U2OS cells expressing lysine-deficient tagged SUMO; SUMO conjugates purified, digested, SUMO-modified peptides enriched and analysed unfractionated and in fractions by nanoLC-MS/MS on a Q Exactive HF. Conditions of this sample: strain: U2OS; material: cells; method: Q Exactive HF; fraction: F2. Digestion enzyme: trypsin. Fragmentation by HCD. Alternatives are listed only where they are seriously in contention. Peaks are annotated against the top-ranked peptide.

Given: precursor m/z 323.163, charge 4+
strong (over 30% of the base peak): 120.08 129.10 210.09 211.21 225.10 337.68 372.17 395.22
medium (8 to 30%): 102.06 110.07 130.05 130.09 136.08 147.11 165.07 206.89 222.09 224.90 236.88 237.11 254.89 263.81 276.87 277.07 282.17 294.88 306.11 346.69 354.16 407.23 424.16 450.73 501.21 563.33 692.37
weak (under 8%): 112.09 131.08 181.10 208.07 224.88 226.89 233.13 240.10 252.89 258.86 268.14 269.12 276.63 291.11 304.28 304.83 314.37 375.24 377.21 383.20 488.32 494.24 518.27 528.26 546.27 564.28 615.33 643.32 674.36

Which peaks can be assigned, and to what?
  147.11 y(1) +K
  407.23 y(3) +PY
  563.33 y(4) +R
  282.17 y(4)²⁺
  692.37 y(5) +E
  346.69 y(5)²⁺
  395.22 y(6)²⁺ +P
  263.81 y(6)³⁺
  225.10 b(2) +SH
  372.17 b(3) +F
  501.21 b(4) +E
  129.10 y(1)-H2O
  130.09 y(1)-NH3
  674.36 y(5)-H2O
  337.68 y(5)-H2O²⁺
  450.73 y(7)-H2O²⁺
  354.16 b(3)-H2O
  383.20 int PER
  546.27 int ERPY
  643.32 int PERPY
  102.06 imm. E
  110.07 imm. H
  112.09 imm. R-NH3
  120.08 imm. F
  136.08 imm. Y

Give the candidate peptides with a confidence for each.
SHFEPERPYK
Confidence: 99%